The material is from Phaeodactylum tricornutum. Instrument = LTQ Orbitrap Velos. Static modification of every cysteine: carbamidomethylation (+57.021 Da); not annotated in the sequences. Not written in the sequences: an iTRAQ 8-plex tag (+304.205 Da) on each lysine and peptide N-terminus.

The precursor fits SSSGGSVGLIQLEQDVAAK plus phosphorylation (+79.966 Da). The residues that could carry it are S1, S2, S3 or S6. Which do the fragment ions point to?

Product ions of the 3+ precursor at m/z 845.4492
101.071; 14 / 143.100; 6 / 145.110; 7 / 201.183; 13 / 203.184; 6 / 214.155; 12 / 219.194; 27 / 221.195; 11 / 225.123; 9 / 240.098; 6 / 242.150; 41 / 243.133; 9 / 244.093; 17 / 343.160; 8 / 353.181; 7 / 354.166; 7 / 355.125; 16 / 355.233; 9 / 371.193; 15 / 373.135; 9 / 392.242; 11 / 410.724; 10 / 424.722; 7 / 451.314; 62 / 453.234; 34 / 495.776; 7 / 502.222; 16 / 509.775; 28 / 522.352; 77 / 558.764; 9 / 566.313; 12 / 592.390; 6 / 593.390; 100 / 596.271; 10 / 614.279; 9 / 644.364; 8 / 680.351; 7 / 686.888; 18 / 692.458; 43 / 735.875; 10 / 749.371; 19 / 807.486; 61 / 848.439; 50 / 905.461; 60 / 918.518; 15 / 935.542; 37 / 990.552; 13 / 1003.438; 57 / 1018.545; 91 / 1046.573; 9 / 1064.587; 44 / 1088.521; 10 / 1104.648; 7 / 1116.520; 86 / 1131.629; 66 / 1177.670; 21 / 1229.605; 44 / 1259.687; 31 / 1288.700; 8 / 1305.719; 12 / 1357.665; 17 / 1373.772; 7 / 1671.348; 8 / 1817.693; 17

When tested against b3 at 566.313 and b5 at 680.351, the placement at S6 holds and the placement at S3 does not. The evidence from b3 at 566.313 and b5 at 680.351 fits S6 and not S2. On the basis of b1 at 392.242, b3 at 566.313 and b5 at 680.351, the site that fits is S6, not S1. The site of modification is S6; the peptide is SSSGGS(ph)VGLIQLEQDVAAK.

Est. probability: 90%
Peaks accounted for: immonium Q 101.071 | internal IQ-28 214.155 | internal LE-18 225.123 | internal IQ 242.150 | internal LE 243.133 | internal QD 244.093 | internal QDV 343.160 | internal QLE-18 353.181 | internal EQD-18 355.125 | internal LIQ 355.233 | internal QLE 371.193 | internal EQD 373.135 | b1 392.242 | y1 451.314 | y2 522.352 | b3 566.313 | y3 593.390 | y9-18^2 644.364 | b5 680.351 | y4 692.458 | b6-98 749.371 | y5 807.486 | b7-98 848.439 | b8-98 905.461 | y6-17 918.518 | y6 935.542 | b8 1003.438 | b9-98 1018.545 | y7-18 1046.573 | y7 1064.587 | a9 1088.521 | b9 1116.520 | b10-98 1131.629 | y8 1177.670 | b10 1229.605 | b11-98 1259.687 | y9-17 1288.700 | y9 1305.719 | b11 1357.665